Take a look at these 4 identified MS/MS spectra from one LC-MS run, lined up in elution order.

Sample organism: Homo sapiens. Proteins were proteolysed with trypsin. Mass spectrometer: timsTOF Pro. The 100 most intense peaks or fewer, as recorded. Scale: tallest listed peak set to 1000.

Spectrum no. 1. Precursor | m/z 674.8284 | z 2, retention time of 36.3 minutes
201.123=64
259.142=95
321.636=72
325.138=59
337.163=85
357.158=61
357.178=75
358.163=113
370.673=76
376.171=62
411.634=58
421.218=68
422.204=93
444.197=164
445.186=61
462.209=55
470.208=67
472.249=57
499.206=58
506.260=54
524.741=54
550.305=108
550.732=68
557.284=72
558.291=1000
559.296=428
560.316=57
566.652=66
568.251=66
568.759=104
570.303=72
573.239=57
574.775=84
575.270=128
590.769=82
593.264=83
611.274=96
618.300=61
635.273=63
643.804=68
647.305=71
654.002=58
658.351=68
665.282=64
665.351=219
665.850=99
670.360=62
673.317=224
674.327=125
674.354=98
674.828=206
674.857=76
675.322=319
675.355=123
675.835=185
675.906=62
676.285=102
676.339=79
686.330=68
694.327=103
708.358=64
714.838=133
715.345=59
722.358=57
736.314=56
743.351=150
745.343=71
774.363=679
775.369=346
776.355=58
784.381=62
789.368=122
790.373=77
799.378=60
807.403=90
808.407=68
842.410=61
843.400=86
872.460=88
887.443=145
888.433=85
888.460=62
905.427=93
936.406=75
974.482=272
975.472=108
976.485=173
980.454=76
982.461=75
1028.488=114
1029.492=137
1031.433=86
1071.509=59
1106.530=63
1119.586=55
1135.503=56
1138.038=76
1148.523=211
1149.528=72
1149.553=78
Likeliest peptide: SLC(+71.04)SITDPANEK
Conf.: almost certain
Modified residues: propionamide on C3
Theoretical neutral mass: 1347.6340 Da
Error: +6.1 ppm
Share of listed intensity explained: 35%
Protein: Rap1 GTPase-GDP dissociation stimulator 1 (RAP1GDS1, P52306)
Organism: Homo sapiens
Peak assignments: 558.291 [y5]; 774.363 [y7]; 559.296 [y5 iso1]; 775.369 [y7 iso1]; 974.482 [y9]; 1148.523 [y10]; 674.828 [parent++]; 444.197 [b4-H2O]; 887.443 [y8]; 337.163 [y6++]; 574.775 [y10++]; 557.284 [b5-H2O]; 1149.528 [y10 iso1]; 201.123 [b2]; 357.158 [b3-H2O]; 462.209 [b4]

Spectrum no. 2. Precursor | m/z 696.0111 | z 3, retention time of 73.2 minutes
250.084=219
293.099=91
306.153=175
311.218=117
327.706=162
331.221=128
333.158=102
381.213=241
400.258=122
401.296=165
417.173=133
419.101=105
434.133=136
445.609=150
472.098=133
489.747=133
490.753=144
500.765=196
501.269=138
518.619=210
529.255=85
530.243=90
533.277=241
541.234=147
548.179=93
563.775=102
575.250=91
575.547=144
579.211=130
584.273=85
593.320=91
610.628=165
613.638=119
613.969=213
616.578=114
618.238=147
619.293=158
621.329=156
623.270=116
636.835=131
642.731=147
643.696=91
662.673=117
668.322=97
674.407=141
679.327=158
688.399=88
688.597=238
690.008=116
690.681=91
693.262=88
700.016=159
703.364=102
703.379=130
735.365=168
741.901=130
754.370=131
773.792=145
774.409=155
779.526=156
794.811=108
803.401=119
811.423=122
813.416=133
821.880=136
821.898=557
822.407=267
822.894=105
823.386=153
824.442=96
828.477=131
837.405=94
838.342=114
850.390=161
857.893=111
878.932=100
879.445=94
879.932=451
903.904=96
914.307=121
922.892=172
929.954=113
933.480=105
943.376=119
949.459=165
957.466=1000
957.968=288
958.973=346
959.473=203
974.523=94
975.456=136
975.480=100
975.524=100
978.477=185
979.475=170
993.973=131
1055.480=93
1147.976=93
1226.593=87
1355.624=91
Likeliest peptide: TAGTIC(+71.04)LETFKDFPQMGR
Conf.: highly likely
Modified residues: propionamide on C6
Theoretical neutral mass: 2085.0023 Da
Error: +4.4 ppm
Share of listed intensity explained: 21%
Peak assignments: 957.466 [y16++]; 821.898 [y13++]; 957.968 [y16++ iso1]; 822.407 [y13++ iso1]; 978.477 [y8]; 979.475 [y8 iso1]; 735.365 [y6]; 850.390 [y7]; 489.747 [y8++]; 690.008 [parent-H2O+++]; 1355.624 [y11]; 1226.593 [y10]

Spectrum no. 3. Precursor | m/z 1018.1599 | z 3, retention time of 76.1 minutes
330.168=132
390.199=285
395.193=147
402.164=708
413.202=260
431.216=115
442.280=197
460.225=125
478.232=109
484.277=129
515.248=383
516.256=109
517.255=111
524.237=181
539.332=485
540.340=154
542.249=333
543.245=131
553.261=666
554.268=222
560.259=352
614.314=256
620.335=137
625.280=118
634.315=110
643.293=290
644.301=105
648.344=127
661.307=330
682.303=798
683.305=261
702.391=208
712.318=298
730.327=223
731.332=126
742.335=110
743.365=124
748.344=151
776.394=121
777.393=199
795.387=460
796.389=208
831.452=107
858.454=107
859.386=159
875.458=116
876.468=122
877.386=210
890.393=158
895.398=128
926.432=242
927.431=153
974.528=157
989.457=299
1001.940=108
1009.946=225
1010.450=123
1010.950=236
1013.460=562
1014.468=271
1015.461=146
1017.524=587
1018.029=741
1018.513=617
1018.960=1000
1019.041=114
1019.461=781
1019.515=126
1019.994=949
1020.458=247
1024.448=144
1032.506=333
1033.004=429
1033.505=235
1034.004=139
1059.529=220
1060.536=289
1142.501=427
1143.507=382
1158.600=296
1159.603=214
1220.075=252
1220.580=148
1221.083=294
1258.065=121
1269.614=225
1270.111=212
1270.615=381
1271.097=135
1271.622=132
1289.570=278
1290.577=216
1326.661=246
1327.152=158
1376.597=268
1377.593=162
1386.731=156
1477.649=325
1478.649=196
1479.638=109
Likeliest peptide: SGDAAIVEM(+15.99)VPGKPMC(+71.04)VESFSQYPPLGR
Conf.: highly likely
Modified residues: oxidation on M9 and propionamide on C16
Theoretical neutral mass: 3051.4504 Da
Error: +2.4 ppm
Share of listed intensity explained: 22%
Protein: Elongation factor 1-alpha 2 (EEF1A2, Q05639)
Organism: Homo sapiens
Peak assignments: 402.164 [b5]; 539.332 [y5]; 1033.004 [y18++ iso1]; 515.248 [b6]; 1270.615 [y22++ iso2]; 1032.506 [y18++]; 989.457 [b10]; 1221.083 [y21++ iso2]; 614.314 [b7]; 1220.075 [y21++]; 1033.505 [y18++ iso2]; 1269.614 [y22++]; 1270.111 [y22++ iso1]; 702.391 [y6]; 442.280 [y4]; 890.393 [b9]; 540.340 [y5 iso1]; 1220.580 [y21++ iso1]; 1034.004 [y18++ iso3]; 743.365 [b8]; 516.256 [b6 iso1]
Likely also present: ESLTETSFESMIEYENK, 2+, precursor 1018.96. Ions: 330.168 [b3]; 390.199 [y3]; 431.216 [b4]; 553.261 [y4]; 560.259 [b5]; 661.307 [b6]; 682.303 [y5]; 795.387 [y6]; 895.398 [b8]; 926.432 [y7]; 1013.460 [y8]; 1024.448 [b9]; 1142.501 [y9]; 1289.570 [y10]; 1376.597 [y11]; 1477.649 [y12]

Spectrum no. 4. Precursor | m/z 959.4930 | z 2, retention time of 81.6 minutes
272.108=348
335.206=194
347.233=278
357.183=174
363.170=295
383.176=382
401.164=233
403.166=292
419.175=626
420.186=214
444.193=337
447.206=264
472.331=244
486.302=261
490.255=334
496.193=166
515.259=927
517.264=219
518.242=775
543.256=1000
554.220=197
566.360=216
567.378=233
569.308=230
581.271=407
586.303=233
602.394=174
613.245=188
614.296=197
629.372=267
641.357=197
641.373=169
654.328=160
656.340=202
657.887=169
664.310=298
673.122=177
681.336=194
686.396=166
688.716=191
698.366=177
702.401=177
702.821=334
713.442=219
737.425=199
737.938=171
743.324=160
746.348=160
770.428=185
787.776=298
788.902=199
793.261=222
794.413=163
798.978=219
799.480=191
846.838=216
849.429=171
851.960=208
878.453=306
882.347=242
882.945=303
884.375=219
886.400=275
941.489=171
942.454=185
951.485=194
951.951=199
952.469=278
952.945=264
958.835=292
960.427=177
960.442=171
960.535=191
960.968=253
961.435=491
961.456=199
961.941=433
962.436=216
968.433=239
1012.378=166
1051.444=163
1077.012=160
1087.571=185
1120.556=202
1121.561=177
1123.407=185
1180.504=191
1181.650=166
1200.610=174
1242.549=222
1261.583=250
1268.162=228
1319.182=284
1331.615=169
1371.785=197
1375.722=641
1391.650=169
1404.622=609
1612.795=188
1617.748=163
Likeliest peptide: WADAVIAAGGDGTMLLAASK
Conf.: highly likely
Modified residues: none
Theoretical neutral mass: 1916.9666 Da
Error: +2.5 ppm
Share of listed intensity explained: 14%
Protein: NAD kinase 2, mitochondrial (NADK2, Q4G0N4)
Organism: Homo sapiens
Peak assignments: 543.256 [b5]; 515.259 [a5]; 1375.722 [y15]; 444.193 [b4]; 656.340 [b6]; 1120.556 [y12]; 1121.561 [y12 iso1]; 602.394 [y6]